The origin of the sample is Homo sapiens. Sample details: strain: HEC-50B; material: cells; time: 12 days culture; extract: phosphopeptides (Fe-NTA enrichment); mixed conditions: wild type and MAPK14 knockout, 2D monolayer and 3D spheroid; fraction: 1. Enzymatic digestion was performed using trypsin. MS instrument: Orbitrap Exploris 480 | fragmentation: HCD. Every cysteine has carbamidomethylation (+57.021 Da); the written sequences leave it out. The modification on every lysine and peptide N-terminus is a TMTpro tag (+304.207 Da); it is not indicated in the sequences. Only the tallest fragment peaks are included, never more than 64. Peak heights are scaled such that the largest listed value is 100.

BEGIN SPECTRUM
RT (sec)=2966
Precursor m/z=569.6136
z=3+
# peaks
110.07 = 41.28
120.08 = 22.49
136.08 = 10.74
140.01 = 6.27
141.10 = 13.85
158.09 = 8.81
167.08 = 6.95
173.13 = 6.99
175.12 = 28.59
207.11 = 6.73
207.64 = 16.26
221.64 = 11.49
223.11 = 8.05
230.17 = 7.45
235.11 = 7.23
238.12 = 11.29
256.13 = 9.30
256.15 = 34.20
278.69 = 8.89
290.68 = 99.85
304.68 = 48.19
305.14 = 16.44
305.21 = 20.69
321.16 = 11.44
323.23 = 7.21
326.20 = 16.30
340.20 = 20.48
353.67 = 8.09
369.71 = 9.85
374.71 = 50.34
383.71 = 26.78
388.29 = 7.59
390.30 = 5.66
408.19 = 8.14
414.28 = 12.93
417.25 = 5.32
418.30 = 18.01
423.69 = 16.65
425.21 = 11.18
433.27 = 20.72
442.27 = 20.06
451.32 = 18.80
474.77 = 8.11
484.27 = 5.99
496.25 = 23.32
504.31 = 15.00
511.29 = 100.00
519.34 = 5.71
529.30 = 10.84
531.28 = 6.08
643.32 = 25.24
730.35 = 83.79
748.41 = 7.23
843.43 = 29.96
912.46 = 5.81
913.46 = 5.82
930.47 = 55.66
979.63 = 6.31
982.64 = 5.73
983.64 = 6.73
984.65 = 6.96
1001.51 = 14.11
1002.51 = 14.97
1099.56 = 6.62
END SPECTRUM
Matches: {"HS[Phospho]PASLSFASYR": "99%"}
Chemical formula: C67[13C]7H113N18[15N]2O24P | Theoretical neutral mass: 1705.8150 Da | Mass error: +2.3 ppm | Cleavages seen: 10 of 11 | Source protein: Protein mono-ADP-ribosyltransferase PARP4 (PARP4, Q9UKK3) | Residues: 1334-1345 | Measured neutral mass: 1705.819 Da | Peptide ends: one end was not made by the enzyme | Residues the ladder does not order: S10-Y11
Explained peaks: b2-H3PO4 511.29, y6 730.35, y8 930.47, b3-H3PO4 2+ 304.68, H immonium 110.07, b2-H3PO4 2+ 256.15, y7 843.43, y1 175.12, b5-H3PO4 2+ 383.71, y5 643.32, y4 496.25, F immonium 120.08, cleaved tag 305.21, b4-H3PO4 2+ 340.20, b1 442.27, b5-H2O 2+ 423.69, b2 2+ 305.14, y9 M+1 1002.51, y9 1001.51, a1 414.28, b1 2+ 221.64, y2-NH3 321.16, int(PAS-H2O) 238.12, y3 425.21, Y immonium 136.08, int(PAS) 256.13, y1-NH3 158.09, y3-NH3 408.19, b3 2+ 353.67, int(SF) 235.11, int(SF-CO) 207.11, y8-H2O M+1 913.46, y8-H2O 912.46